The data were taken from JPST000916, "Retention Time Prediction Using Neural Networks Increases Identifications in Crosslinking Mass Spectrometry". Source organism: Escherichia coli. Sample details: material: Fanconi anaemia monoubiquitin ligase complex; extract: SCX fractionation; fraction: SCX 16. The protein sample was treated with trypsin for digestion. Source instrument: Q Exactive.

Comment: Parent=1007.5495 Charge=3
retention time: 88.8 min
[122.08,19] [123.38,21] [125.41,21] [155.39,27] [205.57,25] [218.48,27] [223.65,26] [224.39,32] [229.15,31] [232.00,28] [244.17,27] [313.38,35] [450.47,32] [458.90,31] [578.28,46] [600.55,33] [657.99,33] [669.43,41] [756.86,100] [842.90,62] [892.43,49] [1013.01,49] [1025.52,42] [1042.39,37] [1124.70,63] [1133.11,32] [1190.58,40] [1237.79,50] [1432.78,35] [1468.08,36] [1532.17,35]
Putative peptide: TAPDGEHGVNLVHLEDVIGAITLLLQAPK, 90%
Molecular formula: C135H222N36O42 | Precursor mass error: -2.5 ppm | Matched intensity: 33% | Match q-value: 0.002 | Protein match: Protein YeeZ (yeeZ, P0AD13) | Organism: Escherichia coli | Observed mass: 3019.627 Da
Marked peaks: 244.17 = y2; 669.43 = y6; 1124.70 = y11; 1237.79 = y12; 1190.58 = b12; 842.90 = b16++; 892.43 = b17++; 1013.01 = b20++